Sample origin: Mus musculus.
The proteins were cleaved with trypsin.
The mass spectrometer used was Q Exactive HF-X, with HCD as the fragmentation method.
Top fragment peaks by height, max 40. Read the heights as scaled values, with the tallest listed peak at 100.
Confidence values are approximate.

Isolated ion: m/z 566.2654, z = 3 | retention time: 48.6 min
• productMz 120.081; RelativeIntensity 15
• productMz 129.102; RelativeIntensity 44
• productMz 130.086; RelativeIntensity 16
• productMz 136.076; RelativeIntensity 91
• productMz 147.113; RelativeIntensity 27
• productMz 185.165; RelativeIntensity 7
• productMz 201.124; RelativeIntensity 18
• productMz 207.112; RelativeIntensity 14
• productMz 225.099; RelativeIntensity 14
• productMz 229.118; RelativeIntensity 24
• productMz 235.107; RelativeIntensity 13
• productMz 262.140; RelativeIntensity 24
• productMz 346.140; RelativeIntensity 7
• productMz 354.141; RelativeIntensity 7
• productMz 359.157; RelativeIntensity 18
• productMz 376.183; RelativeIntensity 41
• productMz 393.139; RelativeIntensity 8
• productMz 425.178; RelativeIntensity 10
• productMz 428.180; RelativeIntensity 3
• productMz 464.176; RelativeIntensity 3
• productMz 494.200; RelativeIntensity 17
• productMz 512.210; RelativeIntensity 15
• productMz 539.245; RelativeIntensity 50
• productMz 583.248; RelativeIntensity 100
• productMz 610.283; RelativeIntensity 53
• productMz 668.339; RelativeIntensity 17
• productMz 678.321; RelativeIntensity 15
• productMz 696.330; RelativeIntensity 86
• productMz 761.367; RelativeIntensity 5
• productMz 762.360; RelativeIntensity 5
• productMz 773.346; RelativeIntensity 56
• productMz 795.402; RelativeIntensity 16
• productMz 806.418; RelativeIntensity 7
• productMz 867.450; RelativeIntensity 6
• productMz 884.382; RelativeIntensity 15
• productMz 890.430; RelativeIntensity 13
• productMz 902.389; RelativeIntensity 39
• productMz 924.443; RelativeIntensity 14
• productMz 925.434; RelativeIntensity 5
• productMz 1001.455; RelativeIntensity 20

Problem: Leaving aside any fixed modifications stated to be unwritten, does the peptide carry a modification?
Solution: Nope.

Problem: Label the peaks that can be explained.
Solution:
583.248	b6
136.076	Imm-Y
696.330	b7
773.346	y6
610.283	y5
539.245	y4
129.102	y1-H2O
376.183	y3
902.389	y7
147.113	y1
229.118	VE internal
262.140	y2
1001.455	y8
201.124	VE-CO internal
359.157	y3-NH3
494.200	b5-H2O
668.339	a7
130.086	y1-NH3
795.402	b8
678.321	b7-H2O
512.210	b5
884.382	y7-H2O
207.112	YA-CO internal
225.099	b2
924.443	b9
235.107	YA internal
425.178	b4
393.139	YND internal
354.141	b3
464.176	AYND internal

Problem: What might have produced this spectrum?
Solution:
* HSEASAIVEYAYNDK - secure

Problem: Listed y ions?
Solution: y1, y2, y3, y4, y5, y6, y7 and y8.